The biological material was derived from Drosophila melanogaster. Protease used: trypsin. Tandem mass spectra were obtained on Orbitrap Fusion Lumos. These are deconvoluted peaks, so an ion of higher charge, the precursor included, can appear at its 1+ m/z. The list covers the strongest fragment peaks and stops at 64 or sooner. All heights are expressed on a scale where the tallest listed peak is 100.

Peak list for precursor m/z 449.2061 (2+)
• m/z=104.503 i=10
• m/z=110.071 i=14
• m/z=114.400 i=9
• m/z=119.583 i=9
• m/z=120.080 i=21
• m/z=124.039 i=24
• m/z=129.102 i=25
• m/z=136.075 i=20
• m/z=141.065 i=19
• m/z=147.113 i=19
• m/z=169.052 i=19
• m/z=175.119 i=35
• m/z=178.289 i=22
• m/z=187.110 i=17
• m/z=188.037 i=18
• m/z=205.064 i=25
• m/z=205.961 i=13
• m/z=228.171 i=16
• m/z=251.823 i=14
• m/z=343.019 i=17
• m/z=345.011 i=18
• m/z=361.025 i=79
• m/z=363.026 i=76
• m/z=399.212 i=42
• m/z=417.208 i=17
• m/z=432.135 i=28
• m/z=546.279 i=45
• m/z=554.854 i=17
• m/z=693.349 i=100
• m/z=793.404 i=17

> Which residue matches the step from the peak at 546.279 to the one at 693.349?
Peak-to-peak difference 147.070; matches phenylalanine (F), residue mass 147.068.

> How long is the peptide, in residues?
7 residues long.

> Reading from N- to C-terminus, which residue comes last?
Arginine, i.e. R.

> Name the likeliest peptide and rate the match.
GM(ox)FFSHR - secure

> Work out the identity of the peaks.
- 693.349: y5
- 546.279: y4
- 399.212: y3
- 175.119: y1
- 205.064: b2
- 120.080: immonium F
- 141.065: b2-64
- 417.208: parent-64^2+
- 110.071: immonium H

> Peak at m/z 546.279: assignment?
The identity of the m/z 546.279 peak is y4: the last 4 residues (FSHR), charge 1+.